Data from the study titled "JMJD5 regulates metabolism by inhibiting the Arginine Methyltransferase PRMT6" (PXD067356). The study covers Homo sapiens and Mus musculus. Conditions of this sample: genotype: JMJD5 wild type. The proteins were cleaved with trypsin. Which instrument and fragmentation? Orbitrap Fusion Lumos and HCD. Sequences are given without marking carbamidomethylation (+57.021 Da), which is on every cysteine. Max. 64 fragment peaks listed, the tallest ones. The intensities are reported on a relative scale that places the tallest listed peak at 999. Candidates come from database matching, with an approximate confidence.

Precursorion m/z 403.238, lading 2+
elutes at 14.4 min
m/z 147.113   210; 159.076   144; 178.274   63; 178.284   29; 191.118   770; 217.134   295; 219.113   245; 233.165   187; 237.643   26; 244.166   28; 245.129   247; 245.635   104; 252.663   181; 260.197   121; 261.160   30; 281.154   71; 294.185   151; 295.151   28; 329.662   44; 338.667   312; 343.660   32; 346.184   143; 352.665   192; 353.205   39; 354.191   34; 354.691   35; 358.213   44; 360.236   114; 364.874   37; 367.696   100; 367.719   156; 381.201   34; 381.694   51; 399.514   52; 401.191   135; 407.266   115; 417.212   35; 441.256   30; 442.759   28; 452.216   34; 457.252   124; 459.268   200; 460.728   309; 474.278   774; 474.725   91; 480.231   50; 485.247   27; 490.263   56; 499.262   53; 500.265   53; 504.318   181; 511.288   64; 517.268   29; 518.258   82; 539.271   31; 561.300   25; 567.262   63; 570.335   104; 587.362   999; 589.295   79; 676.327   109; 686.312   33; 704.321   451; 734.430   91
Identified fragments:
* 587.36 = y5
* 474.28 = y4
* 191.12 = a2
* 219.11 = b2
* 147.11 = y1
* 233.17 = internal FI-CO
* 367.72 = y6(2+)
* 294.19 = y5(2+)
* 457.25 = y4-NH3
* 360.24 = y3
* 570.34 = y5-NH3
* 734.43 = y6
* 261.16 = internal FI
* 441.26 = internal INGR
* 485.25 = b5-H2O
* 237.64 = y4(2+)
ID: AFINGRK [fairly high]
Bond coverage: 5 of 6
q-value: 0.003
Precursor neutral mass: 804.461 Da